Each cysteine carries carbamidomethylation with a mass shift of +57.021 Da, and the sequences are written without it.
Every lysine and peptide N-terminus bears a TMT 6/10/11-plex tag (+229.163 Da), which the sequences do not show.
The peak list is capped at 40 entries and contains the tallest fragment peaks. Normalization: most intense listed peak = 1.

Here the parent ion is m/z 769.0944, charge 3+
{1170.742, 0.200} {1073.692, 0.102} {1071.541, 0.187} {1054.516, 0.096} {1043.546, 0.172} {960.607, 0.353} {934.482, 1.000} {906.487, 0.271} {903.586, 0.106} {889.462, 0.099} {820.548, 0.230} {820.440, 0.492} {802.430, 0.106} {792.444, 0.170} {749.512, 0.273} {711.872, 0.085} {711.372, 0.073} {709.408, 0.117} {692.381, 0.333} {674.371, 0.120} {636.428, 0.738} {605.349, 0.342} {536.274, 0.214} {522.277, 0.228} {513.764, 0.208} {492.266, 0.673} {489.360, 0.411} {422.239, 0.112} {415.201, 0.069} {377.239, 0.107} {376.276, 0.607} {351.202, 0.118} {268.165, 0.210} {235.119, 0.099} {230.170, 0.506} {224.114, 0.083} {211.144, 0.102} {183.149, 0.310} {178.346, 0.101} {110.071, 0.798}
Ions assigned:
y1 +K	376.276
y2 +L	489.360
y3 +F	636.428
y4 +I	749.512
y5 +A	820.548
b1 +F	377.239
b2 +D	492.266
b3 +L	605.349
b4 +S	692.381
b5 +Q	820.440
b6 +N	934.482
b7 +H	1071.541
b7^2	536.274
y6-CH4SO	903.586
y7-CH4SO	960.607
y8-CH4SO	1073.692
y9-CH4SO	1170.742
b4-H2O	674.371
b5-H2O	802.430
b7-NH3	1054.516
a5	792.444
a6	906.487
a7	1043.546
internal-PL-CO	183.149
internal-PL	211.144
internal-HP	235.119
internal-PLG	268.165
internal-PLGM(ox)	415.201
immonium H	110.071
whole tag	230.170
Best hit: FDLSQNHPLGM(ox)AIFLK
Reliability: high
Chemical formula: C101[13C]8H171N23[15N]2O27S
Monoisotopic mass: 2304.2706 Da
Precursor mass error: -4.0 ppm
Intensity explained: 88%
Backbone bonds with an ion: 12 of 15
Protein match: Fatty acid synthase (FASN, P49327)
Order not fixed by the main ion series: P8-M11

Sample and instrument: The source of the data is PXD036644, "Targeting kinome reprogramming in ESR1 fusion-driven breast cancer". The study's record names Homo sapiens and Mus musculus. Cryo-pulverized tumors lysed in 8M urea, LysC/trypsin digested, TMT11 labelled, high-pH RP fractionated (96 to 25 fractions); Fe-NTA phosphopeptide enrichment; Easy-nLC 1200 with Orbitrap Fusion Lumos, HCD. Sample conditions: material: patient-derived xenograft tumor; clinical group: ER-positive breast cancer; fraction: 04. Proteolytic enzyme: trypsin. Frag. method: HCD.